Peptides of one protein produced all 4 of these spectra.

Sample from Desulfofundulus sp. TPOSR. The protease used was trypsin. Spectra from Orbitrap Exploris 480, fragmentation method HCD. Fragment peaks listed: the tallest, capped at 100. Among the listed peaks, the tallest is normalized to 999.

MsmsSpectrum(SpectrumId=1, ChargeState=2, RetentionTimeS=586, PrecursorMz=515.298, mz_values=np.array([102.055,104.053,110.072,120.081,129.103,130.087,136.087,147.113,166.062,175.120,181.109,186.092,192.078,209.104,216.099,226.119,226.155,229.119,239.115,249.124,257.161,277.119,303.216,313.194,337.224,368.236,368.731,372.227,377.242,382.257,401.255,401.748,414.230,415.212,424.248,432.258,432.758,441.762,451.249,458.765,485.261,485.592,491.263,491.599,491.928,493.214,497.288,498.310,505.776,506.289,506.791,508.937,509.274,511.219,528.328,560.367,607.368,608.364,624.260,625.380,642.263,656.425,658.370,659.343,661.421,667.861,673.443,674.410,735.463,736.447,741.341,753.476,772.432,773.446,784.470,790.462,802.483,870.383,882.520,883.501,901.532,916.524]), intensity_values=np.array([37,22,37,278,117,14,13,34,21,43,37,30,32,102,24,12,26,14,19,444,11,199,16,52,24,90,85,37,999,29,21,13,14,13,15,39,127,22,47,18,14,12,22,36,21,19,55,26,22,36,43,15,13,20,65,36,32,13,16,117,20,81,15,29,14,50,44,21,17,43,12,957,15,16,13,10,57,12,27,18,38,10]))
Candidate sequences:
1. FEPKRPQK - very high, 99%
Marked peaks: 102.055 (immonium E); 120.081 (immonium F); 129.103 (y1-H2O); 130.087 (y1-NH3); 147.113 (y1); 226.119 (int. PQ); 226.155 (int. PK); 249.124 (a2); 257.161 (y2-H2O); 277.119 (b2); 368.731 (y6-NH3(2+)); 372.227 (y3); 377.242 (y6(2+)); 382.257 (int. PKR); 432.758 (y7-H2O(2+)); 441.762 (y7(2+)); 506.289 (parent-H2O(2+)); 506.791 (parent-H2O(2+)+i); 528.328 (y4); 607.368 (int. PKRPQ); 656.425 (y5); 658.370 (b5); 736.447 (y6-NH3); 753.476 (y6); 882.520 (y7)

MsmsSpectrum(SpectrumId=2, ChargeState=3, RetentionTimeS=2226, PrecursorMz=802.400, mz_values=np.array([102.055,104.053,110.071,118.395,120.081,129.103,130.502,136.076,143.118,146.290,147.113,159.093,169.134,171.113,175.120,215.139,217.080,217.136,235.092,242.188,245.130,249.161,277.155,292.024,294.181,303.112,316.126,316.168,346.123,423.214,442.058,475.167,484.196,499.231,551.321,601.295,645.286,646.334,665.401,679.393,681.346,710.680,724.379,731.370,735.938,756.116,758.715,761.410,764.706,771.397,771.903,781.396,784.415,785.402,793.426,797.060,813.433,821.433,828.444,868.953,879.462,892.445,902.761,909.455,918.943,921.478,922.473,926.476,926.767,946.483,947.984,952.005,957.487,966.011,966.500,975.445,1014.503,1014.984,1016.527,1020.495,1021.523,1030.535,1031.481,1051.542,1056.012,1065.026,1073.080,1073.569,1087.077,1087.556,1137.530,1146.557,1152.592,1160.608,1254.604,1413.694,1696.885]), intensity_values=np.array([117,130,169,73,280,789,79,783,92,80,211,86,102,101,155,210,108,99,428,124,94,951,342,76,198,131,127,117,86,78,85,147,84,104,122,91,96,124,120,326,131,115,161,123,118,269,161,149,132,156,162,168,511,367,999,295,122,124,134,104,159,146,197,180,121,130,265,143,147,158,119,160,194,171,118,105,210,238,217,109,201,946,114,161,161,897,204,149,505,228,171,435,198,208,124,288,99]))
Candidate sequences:
1. IYTDEELKNFTEEELKEFK - very high, 99%
Marked peaks: 102.055 (immonium E); 120.081 (immonium F); 129.103 (y1-H2O); 136.076 (immonium Y); 147.113 (y1); 249.161 (a2); 277.155 (b2); 294.181 (y2); 346.123 (int. TDE); 475.167 (int. TDEE); 551.321 (y4); 764.706 (y18(3+)); 771.397 (y12(2+)); 771.903 (y12(2+)+i); 892.445 (y14(2+)); 918.943 (b15-H2O(2+)); 922.473 (y7); 947.984 (y15-H2O(2+)); 1014.503 (y16(2+)); 1051.542 (y8); 1056.012 (y17-H2O(2+)); 1065.026 (y17(2+)); 1137.530 (y18-H2O(2+)); 1146.557 (y18(2+)); 1152.592 (y9); 1413.694 (y11)

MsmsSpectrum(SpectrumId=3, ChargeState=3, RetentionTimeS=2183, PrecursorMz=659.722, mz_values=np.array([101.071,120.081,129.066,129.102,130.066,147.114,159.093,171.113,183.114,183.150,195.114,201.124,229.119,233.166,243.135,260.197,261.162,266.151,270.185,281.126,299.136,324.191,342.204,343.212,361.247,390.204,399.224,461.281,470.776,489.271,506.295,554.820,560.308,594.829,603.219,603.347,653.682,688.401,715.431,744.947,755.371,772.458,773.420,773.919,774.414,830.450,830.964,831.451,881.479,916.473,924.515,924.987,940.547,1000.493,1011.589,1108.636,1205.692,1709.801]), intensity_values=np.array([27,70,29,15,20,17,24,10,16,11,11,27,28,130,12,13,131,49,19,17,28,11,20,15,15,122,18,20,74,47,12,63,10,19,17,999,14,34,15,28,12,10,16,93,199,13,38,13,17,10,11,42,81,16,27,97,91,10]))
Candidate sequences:
1. FLEVIGLPPAPQMIKAPR - very high, 99%
Marked peaks: 101.071 (immonium Q); 120.081 (immonium F); 171.113 (int. IG); 195.114 (int. PP); 201.124 (int. EV-CO); 229.119 (int. EV); 233.166 (a2); 243.135 (int. LE); 261.162 (b2); 266.151 (int. PPA); 270.185 (int. VIG); 324.191 (int. LEV-H2O); 342.204 (int. LEV); 343.212 (y3); 390.204 (b3); 399.224 (int. EVIG); 461.281 (a4); 470.776 (y8(2+)); 489.271 (b4); 506.295 (y9(2+)); 554.820 (y10(2+)); 594.829 (y11-NH3(2+)); 603.347 (y11(2+)); 688.401 (y13(2+)); 715.431 (y6); 744.947 (y14(2+)); 772.458 (b7); 940.547 (y8); 1011.589 (y9); 1108.636 (y10); 1205.692 (y11)

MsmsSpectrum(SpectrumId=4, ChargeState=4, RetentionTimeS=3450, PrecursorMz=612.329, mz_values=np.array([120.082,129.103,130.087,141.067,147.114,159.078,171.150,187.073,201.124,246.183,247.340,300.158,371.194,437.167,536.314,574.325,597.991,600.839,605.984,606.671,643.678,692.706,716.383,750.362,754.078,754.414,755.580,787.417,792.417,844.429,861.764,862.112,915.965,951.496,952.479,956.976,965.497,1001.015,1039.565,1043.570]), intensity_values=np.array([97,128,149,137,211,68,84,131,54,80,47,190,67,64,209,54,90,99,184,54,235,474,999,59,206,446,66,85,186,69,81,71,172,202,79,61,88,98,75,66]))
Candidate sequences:
1. ADIAFIGTWRDEIRIDQEAVK - very high, 99%
Marked peaks: 120.082 (immonium F); 129.103 (y1-H2O); 130.087 (y1-NH3); 147.114 (y1); 159.078 (a2); 187.073 (b2); 246.183 (y2); 300.158 (b3); 371.194 (b4); 536.314 (y9(2+)); 574.325 (y5); 600.839 (y10(2+)); 605.984 (y15(3+)); 643.678 (y16(3+)); 692.706 (y17(3+)); 716.383 (y18(3+)); 754.078 (y19(3+)); 754.414 (y19(3+)+i); 792.417 (y20(3+)); 1001.015 (b17(2+))

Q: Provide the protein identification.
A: Dissimilatory sulfite reductase alpha subunit (SAMN02745219_00872, A0A1M6D9M2, Desulfofundulus thermosubterraneus).

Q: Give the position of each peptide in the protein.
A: FEPKRPQK (2-9), IYTDEELKNFTEEELKEFK (18-36), ADIAFIGTWRDEIRIDQEAVK (266-286), FLEVIGLPPAPQMIKAPR (425-442).

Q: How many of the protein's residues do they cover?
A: Covered: 66 of 471 residues = 14%.